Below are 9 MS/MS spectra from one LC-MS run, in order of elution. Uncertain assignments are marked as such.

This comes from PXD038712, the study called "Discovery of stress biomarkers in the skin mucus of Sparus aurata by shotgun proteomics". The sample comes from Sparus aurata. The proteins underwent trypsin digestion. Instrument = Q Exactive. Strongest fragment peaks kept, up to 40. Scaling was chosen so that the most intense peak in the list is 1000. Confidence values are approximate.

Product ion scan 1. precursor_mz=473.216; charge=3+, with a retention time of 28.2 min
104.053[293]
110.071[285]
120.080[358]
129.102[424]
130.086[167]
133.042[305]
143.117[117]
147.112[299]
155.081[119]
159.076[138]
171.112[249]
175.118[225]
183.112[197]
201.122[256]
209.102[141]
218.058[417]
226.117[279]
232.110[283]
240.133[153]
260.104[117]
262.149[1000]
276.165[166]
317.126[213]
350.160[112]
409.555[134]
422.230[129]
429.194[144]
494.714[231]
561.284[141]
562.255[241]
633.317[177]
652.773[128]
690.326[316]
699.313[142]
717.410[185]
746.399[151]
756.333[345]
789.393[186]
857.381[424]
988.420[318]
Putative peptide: IGC[Carbamidomethyl]VMTGHNADSR - firm, 99%
Intensity explained: 59%; Bonds covered: 9 of 12; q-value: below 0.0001; Organism: Sparus aurata; Order not shown by the fragments: C3-V4, N9-D11
Explained peaks:
- 104.053: imm. M
- 110.071: imm. H
- 133.042: imm. C(cam)
- 143.117: a(2)
- 159.076: int TG
- 171.112: b(2)
- 175.118: y(1)
- 218.058: int GC[Carbamidomethyl]
- 232.110: int C[Carbamidomethyl]V-CO
- 260.104: int C[Carbamidomethyl]V
- 262.149: y(2)
- 317.126: int GC[Carbamidomethyl]V
- 350.160: y(6)^2
- 429.194: y(8)^2
- 494.714: y(9)^2
- 562.255: y(5)
- 652.773: y(12)^2
- 699.313: y(6)
- 756.333: y(7)
- 857.381: y(8)
- 988.420: y(9)

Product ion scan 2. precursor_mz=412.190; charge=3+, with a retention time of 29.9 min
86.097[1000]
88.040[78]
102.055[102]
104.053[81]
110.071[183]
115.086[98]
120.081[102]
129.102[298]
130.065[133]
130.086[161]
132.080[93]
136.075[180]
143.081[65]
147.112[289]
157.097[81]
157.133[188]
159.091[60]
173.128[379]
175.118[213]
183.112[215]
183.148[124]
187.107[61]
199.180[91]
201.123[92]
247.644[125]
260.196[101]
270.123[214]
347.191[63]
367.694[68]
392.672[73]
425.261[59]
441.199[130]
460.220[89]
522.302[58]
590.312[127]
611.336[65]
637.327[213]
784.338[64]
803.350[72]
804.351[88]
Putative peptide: EWDDVDKAEK - good, 90%
Intensity explained: 21%; Bonds covered: 4 of 9; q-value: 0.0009; Organism: Sparus aurata; Order not shown by the fragments: E1-W2, D3-V5, D6-K7, A8-E9
Explained peaks:
- 88.040: imm. D
- 102.055: a(1)
- 129.102: y(1)-H2O
- 130.086: y(1)-NH3
- 147.112: y(1)
- 159.091: imm. W
- 347.191: y(3)
- 460.220: y(8)^2
- 590.312: y(5)

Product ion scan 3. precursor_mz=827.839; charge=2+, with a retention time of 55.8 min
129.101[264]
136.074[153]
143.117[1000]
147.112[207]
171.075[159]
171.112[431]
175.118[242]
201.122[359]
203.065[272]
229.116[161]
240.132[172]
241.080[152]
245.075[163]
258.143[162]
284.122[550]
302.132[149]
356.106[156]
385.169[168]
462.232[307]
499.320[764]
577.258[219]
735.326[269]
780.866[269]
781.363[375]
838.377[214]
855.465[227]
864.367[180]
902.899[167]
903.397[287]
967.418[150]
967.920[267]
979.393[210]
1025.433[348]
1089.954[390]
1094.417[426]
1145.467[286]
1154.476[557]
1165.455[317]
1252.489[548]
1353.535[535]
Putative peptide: DSVTSADDESADWEK - firm, 99%
Intensity explained: 39%; Bonds covered: 11 of 14; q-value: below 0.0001; Organism: Sparus aurata; Order not shown by the fragments: D1-S2, S10-A11, W13-E14
Explained peaks:
- 129.101: y(1)-H2O
- 147.112: y(1)
- 203.065: b(2)
- 258.143: y(2)-H2O
- 284.122: b(3)-H2O
- 302.132: b(3)
- 385.169: b(4)-H2O
- 462.232: y(3)
- 577.258: y(4)
- 735.326: y(6)
- 864.367: y(7)
- 979.393: y(8)
- 1094.417: y(9)
- 1165.455: y(10)
- 1252.489: y(11)
- 1353.535: y(12)

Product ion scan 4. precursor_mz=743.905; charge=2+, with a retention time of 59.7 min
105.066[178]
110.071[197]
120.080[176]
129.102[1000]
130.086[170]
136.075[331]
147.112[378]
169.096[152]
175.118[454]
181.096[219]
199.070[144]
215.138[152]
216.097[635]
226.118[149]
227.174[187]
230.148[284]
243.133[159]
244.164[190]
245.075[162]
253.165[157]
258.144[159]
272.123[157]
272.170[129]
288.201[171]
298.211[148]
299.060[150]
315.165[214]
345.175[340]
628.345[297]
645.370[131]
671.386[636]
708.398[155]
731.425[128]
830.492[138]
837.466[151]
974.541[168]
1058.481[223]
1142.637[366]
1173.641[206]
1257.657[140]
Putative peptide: TKDPSQVTELLQK - good, 90%
Intensity explained: 34%; Bonds covered: 5 of 12; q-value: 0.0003; Organism: Sparus aurata; Order not shown by the fragments: T1-K2, P4-Q6, T8-Q12
Explained peaks:
- 129.102: y(1)-H2O
- 130.086: y(1)-NH3
- 147.112: y(1)
- 230.148: b(2)
- 258.144: y(2)-NH3
- 315.165: int SQV
- 345.175: b(3)
- 731.425: y(6)
- 830.492: y(7)
- 1142.637: y(10)
- 1257.657: y(11)

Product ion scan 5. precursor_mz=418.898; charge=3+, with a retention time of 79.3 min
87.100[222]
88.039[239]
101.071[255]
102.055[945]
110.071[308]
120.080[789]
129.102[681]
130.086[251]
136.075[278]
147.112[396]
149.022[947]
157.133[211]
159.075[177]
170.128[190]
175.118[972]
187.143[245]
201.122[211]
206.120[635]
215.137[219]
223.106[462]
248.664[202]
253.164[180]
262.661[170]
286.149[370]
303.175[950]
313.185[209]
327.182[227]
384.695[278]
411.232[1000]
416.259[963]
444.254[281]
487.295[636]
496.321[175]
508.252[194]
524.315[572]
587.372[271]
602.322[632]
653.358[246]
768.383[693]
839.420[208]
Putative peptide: [Gln->pyro-Glu]-QLARRC[Carbamidomethyl]AQLR - speculative, 35%; alternatively THNQLSSAVVAK - speculative, 5%
The fragments do not clearly separate these candidates.
Explained peaks (first sequence):
- 101.071: imm. Q
- 175.118: y(1)
- 313.185: int AQL
- 384.695: b(6)^2
- 416.259: y(3)
- 487.295: y(4)
- 768.383: b(6)
- 839.420: b(7)

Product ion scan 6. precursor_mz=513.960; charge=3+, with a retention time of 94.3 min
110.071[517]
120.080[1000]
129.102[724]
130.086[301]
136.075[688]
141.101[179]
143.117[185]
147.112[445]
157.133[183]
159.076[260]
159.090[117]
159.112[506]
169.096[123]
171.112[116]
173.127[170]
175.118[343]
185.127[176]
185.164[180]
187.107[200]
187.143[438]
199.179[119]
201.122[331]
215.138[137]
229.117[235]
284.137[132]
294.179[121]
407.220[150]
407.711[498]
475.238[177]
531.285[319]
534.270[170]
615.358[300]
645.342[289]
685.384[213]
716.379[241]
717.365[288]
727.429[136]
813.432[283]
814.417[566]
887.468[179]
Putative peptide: KGDLISLPAGIYHR - good, 90%
Intensity explained: 25%; Bonds covered: 5 of 13; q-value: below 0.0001; Organism: Sparus aurata; Order not shown by the fragments: K1-L7, G10-I11, Y12-H13
Explained peaks:
- 110.071: imm. H
- 136.075: imm. Y
- 169.096: b(2)-NH3
- 175.118: y(1)
- 407.220: y(7)^2
- 475.238: y(3)
- 645.342: y(5)
- 716.379: y(6)
- 727.429: b(7)
- 813.432: y(7)

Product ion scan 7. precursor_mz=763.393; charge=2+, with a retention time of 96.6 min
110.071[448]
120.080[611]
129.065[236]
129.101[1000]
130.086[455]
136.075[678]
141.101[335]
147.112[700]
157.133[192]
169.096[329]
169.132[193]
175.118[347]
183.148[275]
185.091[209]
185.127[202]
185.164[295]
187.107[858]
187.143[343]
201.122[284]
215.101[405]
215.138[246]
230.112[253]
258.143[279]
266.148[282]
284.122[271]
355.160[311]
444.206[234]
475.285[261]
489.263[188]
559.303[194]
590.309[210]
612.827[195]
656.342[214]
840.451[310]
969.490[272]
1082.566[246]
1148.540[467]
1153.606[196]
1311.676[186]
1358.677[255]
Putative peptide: DVSAALEHLDSLQK - good, 90%
Intensity explained: 59%; Bonds covered: 9 of 13; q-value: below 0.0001; Organism: Sparus aurata; Order not shown by the fragments: D1-V2, H8-L9, S11-Q13
Explained peaks:
- 110.071: imm. H
- 129.101: y(1)-H2O
- 130.086: y(1)-NH3
- 147.112: y(1)
- 157.133: int AL-CO
- 185.127: int AL
- 187.107: a(2)
- 201.122: int SL
- 215.101: b(2)
- 230.112: int SAA
- 258.143: y(2)-NH3
- 284.122: b(3)-H2O
- 355.160: b(4)-H2O
- 444.206: b(5)
- 475.285: y(4)
- 590.309: y(5)
- 612.827: y(11)^2
- 656.342: y(12)^2
- 840.451: y(7)
- 969.490: y(8)
- 1082.566: y(9)
- 1153.606: y(10)
- 1311.676: y(12)

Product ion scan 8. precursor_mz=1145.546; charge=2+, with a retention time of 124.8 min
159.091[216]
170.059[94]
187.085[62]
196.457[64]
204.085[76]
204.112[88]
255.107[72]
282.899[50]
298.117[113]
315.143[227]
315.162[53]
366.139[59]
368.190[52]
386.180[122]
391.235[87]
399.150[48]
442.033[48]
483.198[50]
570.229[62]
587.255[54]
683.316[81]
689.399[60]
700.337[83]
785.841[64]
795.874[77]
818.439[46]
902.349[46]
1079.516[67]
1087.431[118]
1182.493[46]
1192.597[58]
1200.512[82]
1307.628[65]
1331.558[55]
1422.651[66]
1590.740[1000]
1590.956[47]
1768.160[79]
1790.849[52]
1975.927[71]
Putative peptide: WQANSLPADDLC[Carbamidomethyl]TENAIMLK - firm, 99%
Intensity explained: 70%; Bonds covered: 12 of 19; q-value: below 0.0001; Organism: Sparus aurata; Order not shown by the fragments: W1-Q2, P7-A8, C12-T13, N15-I17, M18-K20
Explained peaks:
- 159.091: imm. W
- 298.117: b(2)-NH3
- 315.143: b(2)
- 315.162: int NSL
- 386.180: b(3)
- 391.235: y(3)
- 399.150: int PADD
- 483.198: b(4)-NH3
- 570.229: b(5)-NH3
- 587.255: b(5)
- 683.316: b(6)-NH3
- 689.399: y(6)
- 700.337: b(6)
- 795.874: y(14)^2
- 818.439: y(7)
- 1079.516: y(9)
- 1192.597: y(10)
- 1307.628: y(11)
- 1422.651: y(12)
- 1590.740: y(14)
- 1790.849: y(16)
- 1975.927: y(18)

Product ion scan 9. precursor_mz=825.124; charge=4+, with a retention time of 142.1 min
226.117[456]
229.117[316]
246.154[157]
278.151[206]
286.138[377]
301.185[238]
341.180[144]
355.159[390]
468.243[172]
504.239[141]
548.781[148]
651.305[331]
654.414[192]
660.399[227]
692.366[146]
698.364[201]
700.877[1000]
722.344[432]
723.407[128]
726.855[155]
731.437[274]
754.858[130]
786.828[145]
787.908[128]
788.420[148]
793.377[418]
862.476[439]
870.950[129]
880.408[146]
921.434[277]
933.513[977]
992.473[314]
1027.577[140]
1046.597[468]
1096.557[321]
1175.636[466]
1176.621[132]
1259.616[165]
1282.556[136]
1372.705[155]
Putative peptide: LDGMGFLEYDDERAQHEDALAQAAFEEAR - good, 90%
Intensity explained: 26%; Bonds covered: 10 of 28; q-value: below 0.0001; Organism: Sparus aurata; Order not shown by the fragments: L1-D2, M4-L7, E8-L20, A28-R29
Explained peaks:
- 229.117: b(2)
- 246.154: y(2)
- 286.138: b(3)
- 504.239: y(4)
- 651.305: y(5)
- 722.344: y(6)
- 793.377: y(7)
- 921.434: y(8)
- 992.473: y(9)
- 1282.556: y(22)^2